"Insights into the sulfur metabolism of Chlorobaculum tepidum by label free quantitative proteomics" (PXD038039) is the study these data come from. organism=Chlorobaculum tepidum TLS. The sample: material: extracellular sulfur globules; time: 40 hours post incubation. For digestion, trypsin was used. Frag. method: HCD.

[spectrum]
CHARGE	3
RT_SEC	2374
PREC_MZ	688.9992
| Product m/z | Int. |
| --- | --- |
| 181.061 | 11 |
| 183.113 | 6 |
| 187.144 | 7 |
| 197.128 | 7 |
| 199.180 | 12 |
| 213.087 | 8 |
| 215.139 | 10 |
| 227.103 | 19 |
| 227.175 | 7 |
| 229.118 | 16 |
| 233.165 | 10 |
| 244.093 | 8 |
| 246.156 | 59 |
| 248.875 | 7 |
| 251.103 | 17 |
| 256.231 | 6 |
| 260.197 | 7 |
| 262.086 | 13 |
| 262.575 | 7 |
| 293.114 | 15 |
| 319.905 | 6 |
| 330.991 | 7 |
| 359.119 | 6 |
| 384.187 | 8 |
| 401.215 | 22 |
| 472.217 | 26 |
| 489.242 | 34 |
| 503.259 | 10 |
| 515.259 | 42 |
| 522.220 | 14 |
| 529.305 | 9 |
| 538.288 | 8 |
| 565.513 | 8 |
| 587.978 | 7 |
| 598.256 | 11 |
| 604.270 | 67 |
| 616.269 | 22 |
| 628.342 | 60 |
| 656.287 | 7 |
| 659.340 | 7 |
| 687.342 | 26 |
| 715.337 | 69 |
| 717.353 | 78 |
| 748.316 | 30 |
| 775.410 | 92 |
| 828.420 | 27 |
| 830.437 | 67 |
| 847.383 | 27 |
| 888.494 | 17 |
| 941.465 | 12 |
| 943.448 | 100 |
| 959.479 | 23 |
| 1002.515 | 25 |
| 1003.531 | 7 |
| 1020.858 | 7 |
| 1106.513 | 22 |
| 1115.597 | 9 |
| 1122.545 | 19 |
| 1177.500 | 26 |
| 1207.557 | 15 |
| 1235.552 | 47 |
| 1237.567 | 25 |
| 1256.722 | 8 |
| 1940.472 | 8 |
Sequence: KDYDPEVESNIFINPER (confident, 99%)
Mods: none
Formula: C91H137N23O32
Bonds covered: 8 of 16
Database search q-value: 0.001
Protein match: Transcription termination/antitermination protein NusA (nusA, Q8KFT2)
Protein positions: 58-74
Species: Chlorobaculum tepidum
Observed mass: 2063.976 Da
Stretches of unproven order: K1-D4, P5-E6, E8-N10, P15-R17
Fragment assignments: 401.215 [y3+] | 515.259 [y4+] | 628.342 [y5+] | 775.410 [y6+] | 888.494 [y7+] | 659.340 [y11++] | 522.220 [b4+] | 748.316 [b6+] | 847.383 [b7+] | 1177.500 [b10+] | 384.187 [y3-NH3+] | 227.103 [b2-NH3+] | 656.287 [int. PEVESN]